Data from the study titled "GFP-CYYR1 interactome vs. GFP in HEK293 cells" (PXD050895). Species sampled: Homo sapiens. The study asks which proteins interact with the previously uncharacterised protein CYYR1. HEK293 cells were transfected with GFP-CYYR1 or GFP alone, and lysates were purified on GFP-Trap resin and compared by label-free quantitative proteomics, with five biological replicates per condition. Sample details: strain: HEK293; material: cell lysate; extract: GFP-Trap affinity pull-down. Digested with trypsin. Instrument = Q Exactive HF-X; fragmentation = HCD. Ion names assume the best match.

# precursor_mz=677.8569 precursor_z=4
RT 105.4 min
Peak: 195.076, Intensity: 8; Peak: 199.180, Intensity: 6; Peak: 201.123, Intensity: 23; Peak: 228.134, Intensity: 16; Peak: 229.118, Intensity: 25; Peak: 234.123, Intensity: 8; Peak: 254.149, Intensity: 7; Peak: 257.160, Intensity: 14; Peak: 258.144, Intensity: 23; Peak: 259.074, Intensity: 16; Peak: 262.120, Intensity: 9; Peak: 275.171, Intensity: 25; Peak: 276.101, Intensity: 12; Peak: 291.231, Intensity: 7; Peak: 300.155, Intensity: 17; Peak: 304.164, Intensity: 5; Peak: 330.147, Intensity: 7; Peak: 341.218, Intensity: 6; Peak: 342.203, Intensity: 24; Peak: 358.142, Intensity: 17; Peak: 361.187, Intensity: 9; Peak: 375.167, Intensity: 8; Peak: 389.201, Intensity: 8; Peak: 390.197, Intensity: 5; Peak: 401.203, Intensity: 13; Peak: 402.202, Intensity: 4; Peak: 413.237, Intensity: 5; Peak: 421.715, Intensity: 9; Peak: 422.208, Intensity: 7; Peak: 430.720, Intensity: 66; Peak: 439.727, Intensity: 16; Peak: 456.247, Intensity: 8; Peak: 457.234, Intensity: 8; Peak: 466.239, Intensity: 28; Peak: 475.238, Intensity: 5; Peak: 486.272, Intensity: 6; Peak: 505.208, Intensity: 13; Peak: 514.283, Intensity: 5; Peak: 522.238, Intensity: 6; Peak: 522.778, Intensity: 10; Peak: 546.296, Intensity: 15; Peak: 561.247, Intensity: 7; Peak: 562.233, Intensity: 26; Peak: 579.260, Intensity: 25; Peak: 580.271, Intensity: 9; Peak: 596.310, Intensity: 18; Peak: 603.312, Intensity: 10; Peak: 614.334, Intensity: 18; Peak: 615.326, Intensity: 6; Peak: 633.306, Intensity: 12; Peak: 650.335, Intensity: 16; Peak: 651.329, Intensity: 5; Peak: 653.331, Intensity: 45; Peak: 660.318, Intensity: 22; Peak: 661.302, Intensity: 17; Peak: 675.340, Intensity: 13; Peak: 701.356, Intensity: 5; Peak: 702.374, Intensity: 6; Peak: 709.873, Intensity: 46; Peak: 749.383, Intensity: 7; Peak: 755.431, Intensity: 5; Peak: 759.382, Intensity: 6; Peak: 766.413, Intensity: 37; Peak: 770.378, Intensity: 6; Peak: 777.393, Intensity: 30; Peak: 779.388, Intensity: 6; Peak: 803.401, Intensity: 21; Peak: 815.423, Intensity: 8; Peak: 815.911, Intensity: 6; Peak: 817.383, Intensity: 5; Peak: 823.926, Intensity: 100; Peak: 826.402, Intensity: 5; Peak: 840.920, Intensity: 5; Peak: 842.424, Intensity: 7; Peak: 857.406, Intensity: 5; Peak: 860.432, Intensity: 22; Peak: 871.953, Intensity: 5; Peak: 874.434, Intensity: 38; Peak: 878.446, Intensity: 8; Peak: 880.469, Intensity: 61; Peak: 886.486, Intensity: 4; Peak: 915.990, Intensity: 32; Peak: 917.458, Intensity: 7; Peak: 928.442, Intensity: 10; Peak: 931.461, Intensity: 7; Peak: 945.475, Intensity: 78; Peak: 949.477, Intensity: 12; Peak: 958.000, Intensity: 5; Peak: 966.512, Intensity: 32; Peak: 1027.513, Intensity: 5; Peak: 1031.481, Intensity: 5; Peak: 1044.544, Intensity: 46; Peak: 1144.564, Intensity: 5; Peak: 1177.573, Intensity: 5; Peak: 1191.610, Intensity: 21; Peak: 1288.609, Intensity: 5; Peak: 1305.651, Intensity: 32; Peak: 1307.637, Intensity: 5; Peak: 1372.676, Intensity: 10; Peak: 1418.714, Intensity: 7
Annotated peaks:
y2: 275.171
y3: 390.197
y4: 546.296
y5: 675.340
y6: 803.401
y6^2+: 402.202
y7: 874.434
y8: 945.475
y9: 1044.544
y9^2+: 522.778
y10: 1191.610
y10^2+: 596.310
y11: 1305.651
y11^2+: 653.331
y12^2+: 709.873
y13^2+: 766.413
y14^2+: 823.926
y15^2+: 880.469
y16^2+: 915.990
y17^2+: 966.512
b2: 276.101
b3: 375.167
b4: 522.238
b5: 579.260
b7: 777.393
b8: 878.446
b9: 949.477
y2-H2O: 257.160
y2-NH3: 258.144
y7-NH3: 857.406
y8-NH3: 928.442
y9-NH3: 1027.513
y11-NH3: 1288.609
y12-NH3^2+: 701.356
y14-NH3^2+: 815.423
y15-NH3^2+: 871.953
y17-NH3^2+: 958.000
b2-NH3: 259.074
b3-NH3: 358.142
b4-NH3: 505.208
b5-H2O: 561.247
b5-NH3: 562.233
b6-H2O: 660.318
b6-NH3: 661.302
b7-H2O: 759.382
b8-H2O: 860.432
b9-H2O: 931.461
internal-VT: 201.123
internal-LN: 228.134
internal-ID: 229.118
internal-NF-CO: 234.123
internal-NF: 262.120
internal-AID: 300.155
internal-VFG: 304.164
internal-LLN: 341.218
internal-IDL: 342.203
internal-NFV: 361.187
internal-TAID: 401.203
internal-AIDL: 413.237
internal-DLLN: 456.247
Proposed sequence: QM[Oxidation]VFGVVTAIDLLNFVAAQERDQK
Assignment confidence: 0.99
Modified residues: oxidation on M2
Theoretical neutral mass: 2707.4003 Da
Share of listed intensity explained: 76%
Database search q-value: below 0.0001
Protein match: Cystathionine beta-synthase (CBS, P35520)
Protein positions: 528-551
Observed mass: 2707.398 Da